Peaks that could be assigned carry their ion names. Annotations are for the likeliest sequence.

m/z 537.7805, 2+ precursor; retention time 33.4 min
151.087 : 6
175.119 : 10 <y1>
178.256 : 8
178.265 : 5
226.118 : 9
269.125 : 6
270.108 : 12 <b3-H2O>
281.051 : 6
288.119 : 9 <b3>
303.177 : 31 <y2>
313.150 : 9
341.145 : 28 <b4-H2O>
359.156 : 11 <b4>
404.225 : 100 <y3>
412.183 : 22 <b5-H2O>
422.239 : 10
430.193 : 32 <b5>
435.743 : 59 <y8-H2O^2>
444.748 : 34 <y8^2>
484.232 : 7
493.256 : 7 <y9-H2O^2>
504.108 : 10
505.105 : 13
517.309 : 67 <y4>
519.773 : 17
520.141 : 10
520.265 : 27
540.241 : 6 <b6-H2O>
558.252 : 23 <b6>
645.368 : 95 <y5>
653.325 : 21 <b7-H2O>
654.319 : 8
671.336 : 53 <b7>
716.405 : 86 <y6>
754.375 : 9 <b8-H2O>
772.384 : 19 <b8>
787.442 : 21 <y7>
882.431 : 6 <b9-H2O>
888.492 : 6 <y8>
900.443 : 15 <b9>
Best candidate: ADTAAQITQR, high
Calculated monoisotopic mass: 1073.5465 Da; Precursor error: -0.1 ppm; Explained intensity: 84%; Backbone bonds with an ion: 8 of 9; Order not fixed by the main ion series: A1-D2

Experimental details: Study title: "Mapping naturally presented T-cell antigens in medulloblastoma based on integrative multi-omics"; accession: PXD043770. The sample was prepared from Homo sapiens. Conditions of this sample: material: brain tumor tissue; clinical group: medulloblastoma; extract: HLA class I immunoprecipitation (W6/32). No protease step here; the peptides were measured undigested. Spectra from Orbitrap Fusion Lumos, fragmentation method CID.